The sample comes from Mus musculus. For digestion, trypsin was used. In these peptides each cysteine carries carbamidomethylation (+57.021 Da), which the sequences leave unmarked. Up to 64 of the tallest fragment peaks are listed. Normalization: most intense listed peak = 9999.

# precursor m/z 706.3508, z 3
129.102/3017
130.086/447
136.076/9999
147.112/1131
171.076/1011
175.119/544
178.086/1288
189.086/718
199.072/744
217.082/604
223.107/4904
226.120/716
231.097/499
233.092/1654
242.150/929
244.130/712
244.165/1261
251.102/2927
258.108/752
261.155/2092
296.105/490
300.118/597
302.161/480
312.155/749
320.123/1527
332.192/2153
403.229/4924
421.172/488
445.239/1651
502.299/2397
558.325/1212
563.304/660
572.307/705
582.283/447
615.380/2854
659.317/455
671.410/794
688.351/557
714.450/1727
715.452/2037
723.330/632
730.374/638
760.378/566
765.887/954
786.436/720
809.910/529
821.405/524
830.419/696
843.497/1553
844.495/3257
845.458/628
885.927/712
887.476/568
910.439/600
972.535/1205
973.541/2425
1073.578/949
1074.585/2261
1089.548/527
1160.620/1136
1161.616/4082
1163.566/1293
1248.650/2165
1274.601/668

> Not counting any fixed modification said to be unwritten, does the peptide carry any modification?
No modification to report.

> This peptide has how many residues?
21 residues in total.

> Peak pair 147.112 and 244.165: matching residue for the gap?
The separation is 97.053, consistent with proline (P) at residue mass 97.053.

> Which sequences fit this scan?
ESLQEAGKSDANTDLIGGSPK
Confidence: near certain

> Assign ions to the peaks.
  147.11 y1
  244.17 y2
  445.24 y5
  558.33 y6
  671.41 y7
  786.44 y8
  887.48 y9
  1274.60 y13
  730.37 y15++
  765.89 y16++
  830.42 y17++
  217.08 b2
  129.10 y1-H2O
  130.09 y1-NH3
  821.41 y17-H2O++
  885.93 y18-NH3++
  199.07 b2-H2O
  312.16 b3-H2O
  189.09 a2
Apparently also in the isolation window: YSSTEEVLVAANK [z=2] - b2 251.10, y2 261.16, y3 332.19, y4 403.23, y5 502.30, y6 615.38, y7 714.45, y8 843.50, y9 972.54, y10 1073.58, y11 1160.62